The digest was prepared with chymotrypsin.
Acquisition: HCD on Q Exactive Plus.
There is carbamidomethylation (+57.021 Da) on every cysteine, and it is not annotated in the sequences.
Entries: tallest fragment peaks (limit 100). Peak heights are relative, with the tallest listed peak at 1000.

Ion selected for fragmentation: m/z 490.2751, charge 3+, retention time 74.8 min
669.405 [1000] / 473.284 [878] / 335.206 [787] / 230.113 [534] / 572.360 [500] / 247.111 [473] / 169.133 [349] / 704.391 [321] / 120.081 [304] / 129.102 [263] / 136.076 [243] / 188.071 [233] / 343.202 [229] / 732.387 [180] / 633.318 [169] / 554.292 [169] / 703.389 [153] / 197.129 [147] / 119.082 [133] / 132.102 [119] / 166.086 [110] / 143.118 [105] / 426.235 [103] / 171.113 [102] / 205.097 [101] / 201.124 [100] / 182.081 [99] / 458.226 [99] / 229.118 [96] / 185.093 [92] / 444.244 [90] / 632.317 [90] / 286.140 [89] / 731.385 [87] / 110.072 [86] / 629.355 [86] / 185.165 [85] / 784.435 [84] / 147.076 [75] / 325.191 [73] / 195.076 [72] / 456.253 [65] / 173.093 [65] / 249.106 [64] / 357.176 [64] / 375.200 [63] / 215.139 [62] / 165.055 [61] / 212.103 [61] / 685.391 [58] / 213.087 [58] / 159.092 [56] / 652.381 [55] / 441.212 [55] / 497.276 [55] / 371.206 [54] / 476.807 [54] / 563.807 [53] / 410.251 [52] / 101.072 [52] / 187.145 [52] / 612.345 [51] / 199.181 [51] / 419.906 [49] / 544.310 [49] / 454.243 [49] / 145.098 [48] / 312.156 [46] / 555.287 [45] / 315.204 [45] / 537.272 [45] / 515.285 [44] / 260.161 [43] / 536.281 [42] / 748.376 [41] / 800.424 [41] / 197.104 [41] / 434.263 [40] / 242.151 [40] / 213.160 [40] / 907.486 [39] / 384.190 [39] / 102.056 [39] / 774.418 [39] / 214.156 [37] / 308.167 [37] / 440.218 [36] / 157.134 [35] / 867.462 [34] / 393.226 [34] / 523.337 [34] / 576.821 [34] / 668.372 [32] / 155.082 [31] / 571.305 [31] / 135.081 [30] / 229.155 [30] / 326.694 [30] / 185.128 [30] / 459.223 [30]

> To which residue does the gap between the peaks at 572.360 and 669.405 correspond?
The peaks are 97.045 apart, matching proline (P) with residue mass 97.053.

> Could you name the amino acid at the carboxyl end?
It is glutamine (Q).

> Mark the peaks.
{"147.076": "y1 +Q", "260.161": "y2 +I", "473.284": "y4 +GR", "572.360": "y5 +V", "669.405": "y6 +P", "335.206": "y6^2", "784.435": "y7 +D", "563.807": "y11^2", "230.113": "b2 +TQ", "343.202": "b3 +I", "444.244": "b4 +T", "515.285": "b5 +A", "685.391": "b7 +GL", "800.424": "b8 +D", "242.151": "y2-H2O", "456.253": "y4-NH3", "652.381": "y6-NH3", "326.694": "y6-NH3^2", "212.103": "b2-H2O", "213.087": "b2-NH3", "325.191": "b3-H2O", "426.235": "b4-H2O", "497.276": "b5-H2O", "554.292": "b6-H2O", "555.287": "b6-NH3", "668.372": "b7-NH3", "315.204": "a3", "143.118": "internal GL-CO", "145.098": "internal TA-CO", "155.082": "internal TA-H2O", "169.133": "internal PV-CO", "171.113": "internal GL", "173.093": "internal TA", "187.145": "internal IT-CO", "197.129": "internal PV", "201.124": "internal LD-CO", "215.139": "internal IT", "229.118": "internal LD", "286.140": "internal GLD", "312.156": "internal DPV", "357.176": "internal AGLD", "410.251": "internal PVGR", "523.337": "internal PVGRI", "101.072": "imm. Q"}

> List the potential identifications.
TQITAGLDPVGRIQ (confident, 99%)